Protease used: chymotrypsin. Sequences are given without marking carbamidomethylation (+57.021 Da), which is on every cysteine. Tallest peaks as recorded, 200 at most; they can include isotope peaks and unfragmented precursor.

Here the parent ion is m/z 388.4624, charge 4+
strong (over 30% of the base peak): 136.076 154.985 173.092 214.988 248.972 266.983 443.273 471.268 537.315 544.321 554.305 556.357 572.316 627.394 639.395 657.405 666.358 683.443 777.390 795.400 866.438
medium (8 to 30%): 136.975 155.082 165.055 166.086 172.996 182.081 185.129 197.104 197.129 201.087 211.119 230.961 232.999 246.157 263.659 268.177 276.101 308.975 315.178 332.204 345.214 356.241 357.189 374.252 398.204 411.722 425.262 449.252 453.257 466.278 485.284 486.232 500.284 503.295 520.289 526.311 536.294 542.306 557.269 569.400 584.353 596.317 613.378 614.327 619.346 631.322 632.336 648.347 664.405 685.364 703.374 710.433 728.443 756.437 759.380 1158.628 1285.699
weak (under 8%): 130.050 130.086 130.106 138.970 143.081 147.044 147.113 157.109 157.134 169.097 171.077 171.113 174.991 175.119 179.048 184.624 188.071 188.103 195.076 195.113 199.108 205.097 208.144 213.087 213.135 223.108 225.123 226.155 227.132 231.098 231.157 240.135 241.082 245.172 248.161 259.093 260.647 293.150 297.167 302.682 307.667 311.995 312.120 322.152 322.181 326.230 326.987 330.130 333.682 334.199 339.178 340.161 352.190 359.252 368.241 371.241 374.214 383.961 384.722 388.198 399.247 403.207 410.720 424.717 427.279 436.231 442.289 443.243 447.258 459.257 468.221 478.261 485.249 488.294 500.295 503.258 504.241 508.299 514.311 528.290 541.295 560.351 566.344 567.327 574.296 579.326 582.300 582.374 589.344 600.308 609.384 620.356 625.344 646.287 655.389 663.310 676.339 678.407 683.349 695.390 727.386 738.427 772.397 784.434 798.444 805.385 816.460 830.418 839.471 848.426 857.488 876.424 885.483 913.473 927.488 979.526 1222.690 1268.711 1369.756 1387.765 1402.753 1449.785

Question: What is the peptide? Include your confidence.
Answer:
1) TGRKEIAEEARKY (prob. 99%)

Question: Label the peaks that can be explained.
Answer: 136.076 immonium Y, 182.081 y1, 213.135 b4-H2O++, 260.647 y4-NH3++, 293.150 y2-NH3, 297.167 b3-H2O, 312.120 int AEE-H2O, 315.178 b3, 330.130 int AEE, 333.682 y5++, 334.199 b6-H2O++, 339.178 int EAR-H2O, 356.241 int ARK, 357.189 int EAR, 383.961 precursor-H2O++++, 398.204 y6++, 424.717 y7-H2O++, 425.262 b4-H2O, 443.243 b8++, 443.273 b4, 449.252 y3-NH3, 466.278 y3, 471.268 int GRKE, 485.284 int EARK, 486.232 int EEAR, 520.289 y4-NH3, 537.315 y4, 544.321 a5, 554.305 b5-H2O, 572.316 b5, 648.347 y5-H2O, 666.358 y5, 728.443 a7, 738.427 b7-H2O, 756.437 b7, 777.390 y6-H2O, 795.400 y6, 848.426 y7-H2O, 857.488 a8, 866.438 y7, 885.483 b8, 979.526 y8, 1369.756 b12, 1449.785 y12

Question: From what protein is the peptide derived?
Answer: Probable aconitate hydratase, mitochondrial (aco-2, P34455), residues 307 to 319.

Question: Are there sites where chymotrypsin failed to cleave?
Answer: The peptide contains none.